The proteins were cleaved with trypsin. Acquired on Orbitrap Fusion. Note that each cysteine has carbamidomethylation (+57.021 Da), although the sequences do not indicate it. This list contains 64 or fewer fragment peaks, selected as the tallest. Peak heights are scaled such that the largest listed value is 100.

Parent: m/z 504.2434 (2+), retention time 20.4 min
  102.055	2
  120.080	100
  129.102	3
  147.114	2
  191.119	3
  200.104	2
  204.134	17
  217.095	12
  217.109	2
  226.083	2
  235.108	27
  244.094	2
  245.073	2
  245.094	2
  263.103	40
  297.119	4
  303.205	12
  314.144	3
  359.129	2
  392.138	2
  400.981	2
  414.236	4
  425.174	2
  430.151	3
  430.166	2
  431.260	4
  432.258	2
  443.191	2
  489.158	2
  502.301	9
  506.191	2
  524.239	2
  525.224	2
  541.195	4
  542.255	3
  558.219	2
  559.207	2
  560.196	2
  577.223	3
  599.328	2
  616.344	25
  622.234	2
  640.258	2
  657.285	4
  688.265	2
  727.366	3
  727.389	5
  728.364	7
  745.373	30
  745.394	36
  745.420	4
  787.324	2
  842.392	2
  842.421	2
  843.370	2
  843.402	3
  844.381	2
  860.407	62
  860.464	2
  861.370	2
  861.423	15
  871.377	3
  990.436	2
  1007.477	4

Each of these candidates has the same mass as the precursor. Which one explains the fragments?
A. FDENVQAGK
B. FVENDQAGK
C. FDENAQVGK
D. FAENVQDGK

It's C: FDENAQVGK.

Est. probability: 99%
Labelled peaks:
imm E 102.055
imm F 120.080
y1-18 129.102
y1 147.114
int. AQ 200.104
y2 204.134
int. EN-18 226.083
a2 235.108
int. EN 244.094
b2-18 245.094
b2 263.103
y3 303.205
int. NAQ 314.144
b3 392.138
y4-17 414.236
y4 431.260
int. ENAQ 443.191
b4-17 489.158
y5 502.301
b4 506.191
b5-18 559.207
b5-17 560.196
b5 577.223
y6 616.344
b6-17 688.265
y7-18 727.366
y7-17 728.364
y7 745.394
b7-17 787.324
y8-18 842.392
b8-18 843.370
b8-18+i 844.381
y8 860.407
b8 861.370
precursor 1007.477